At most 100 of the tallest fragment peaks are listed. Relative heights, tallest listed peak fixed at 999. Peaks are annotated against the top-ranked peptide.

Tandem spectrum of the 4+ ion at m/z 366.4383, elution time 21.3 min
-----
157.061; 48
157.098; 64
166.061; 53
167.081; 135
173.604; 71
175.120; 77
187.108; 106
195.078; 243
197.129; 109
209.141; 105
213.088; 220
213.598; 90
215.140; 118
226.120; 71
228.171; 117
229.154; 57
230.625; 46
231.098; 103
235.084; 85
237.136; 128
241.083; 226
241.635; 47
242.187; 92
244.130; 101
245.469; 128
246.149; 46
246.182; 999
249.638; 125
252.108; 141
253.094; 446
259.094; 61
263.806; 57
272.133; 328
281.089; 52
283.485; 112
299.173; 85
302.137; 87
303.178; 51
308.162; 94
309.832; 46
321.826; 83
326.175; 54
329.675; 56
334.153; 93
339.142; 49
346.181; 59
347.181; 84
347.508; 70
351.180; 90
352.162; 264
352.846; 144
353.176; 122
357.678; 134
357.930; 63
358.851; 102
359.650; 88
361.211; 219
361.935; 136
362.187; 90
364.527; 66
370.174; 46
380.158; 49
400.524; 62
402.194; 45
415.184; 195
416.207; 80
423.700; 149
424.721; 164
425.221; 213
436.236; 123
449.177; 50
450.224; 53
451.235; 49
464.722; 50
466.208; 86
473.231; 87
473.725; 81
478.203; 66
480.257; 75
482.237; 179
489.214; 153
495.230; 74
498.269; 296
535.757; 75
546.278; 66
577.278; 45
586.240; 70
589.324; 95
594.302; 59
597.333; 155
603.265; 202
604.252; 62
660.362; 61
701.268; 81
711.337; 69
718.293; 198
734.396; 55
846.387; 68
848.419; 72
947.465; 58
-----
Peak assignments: 246.18 (y2 +VK) | 361.21 (y3 +D) | 498.27 (y4 +H) | 249.64 (y4++) | 597.33 (y5 +V) | 299.17 (y5++) | 734.40 (y6 +H) | 245.47 (y6+++) | 424.72 (y7++ +N) | 283.49 (y7+++) | 482.24 (y8++ +N[Deamidated]) | 321.83 (y8+++) | 546.28 (y9++ +K) | 364.53 (y9+++) | 259.09 (b2 +EE) | 228.17 (y2-H2O) | 229.15 (y2-NH3) | 480.26 (y4-H2O) | 416.21 (y7-NH3++) | 473.23 (y8-H2O++) | 473.73 (y8-NH3++) | 594.30 (y10-NH3++) | 241.08 (b2-H2O) | 241.64 (b4-H2O++) | 711.34 (b6-H2O) | 947.47 (b8-H2O) | 231.10 (a2) | 361.94 (precursor-H2O++++) | 362.19 (precursor-NH3++++) | 351.18 (int NHV) | 352.16 (int VHD) | 466.21 (int N[Deamidated]NHV) | 495.23 (int KN[Deamidated]NH)
Possible peptides:
  EEIKN[Deamidated]NHVHDVK	65%
  EEIKNN[Deamidated]HVHDVK	30%
The site of the modification is ambiguous.
Source protein: Arylphorin (733005, Q1HPP4); Organism: Bombyx mori; Observed mass: 1461.724 Da

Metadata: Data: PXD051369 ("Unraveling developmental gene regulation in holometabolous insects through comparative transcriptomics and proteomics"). Organism: Bombyx mori. Proteolysis: trypsin. Instrument and fragmentation method: Orbitrap Exploris 480, HCD.